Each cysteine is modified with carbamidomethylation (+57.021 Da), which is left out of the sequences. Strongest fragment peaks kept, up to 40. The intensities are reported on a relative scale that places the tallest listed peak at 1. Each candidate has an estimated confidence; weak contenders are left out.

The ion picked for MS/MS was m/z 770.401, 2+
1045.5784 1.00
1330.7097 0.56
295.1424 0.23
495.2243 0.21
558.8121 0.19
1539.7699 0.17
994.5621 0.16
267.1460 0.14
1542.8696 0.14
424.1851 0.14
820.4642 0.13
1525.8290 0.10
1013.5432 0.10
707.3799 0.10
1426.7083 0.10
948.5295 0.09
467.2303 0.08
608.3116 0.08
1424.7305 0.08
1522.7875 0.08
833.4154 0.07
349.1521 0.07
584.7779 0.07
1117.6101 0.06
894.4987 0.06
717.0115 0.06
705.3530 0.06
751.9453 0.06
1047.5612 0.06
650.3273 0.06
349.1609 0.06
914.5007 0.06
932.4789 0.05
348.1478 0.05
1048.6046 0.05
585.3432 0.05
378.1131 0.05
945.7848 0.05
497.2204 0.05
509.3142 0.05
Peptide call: FFEAPGALVFANTR, 99%
Modified residues: none
Theoretical neutral mass: 1538.7882 Da
Bonds covered: 7 of 13
Precursor neutral mass: 1538.787 Da
Interpreted peaks:
y5	608.31
y6	707.38
y7	820.46
y9	948.53
y10	1045.58
y11++	558.81
b2	295.14
b3	424.19
b4	495.22
b8	833.42
b9	932.48
a2	267.15
a4	467.23

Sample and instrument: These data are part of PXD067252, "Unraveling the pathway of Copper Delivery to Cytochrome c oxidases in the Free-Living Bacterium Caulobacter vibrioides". The analysed material came from Caulobacter vibrioides NA1000. Sample conditions: strain: NA1000; material: whole cells. The peptides result from digestion with trypsin. These spectra were measured on timsTOF Pro.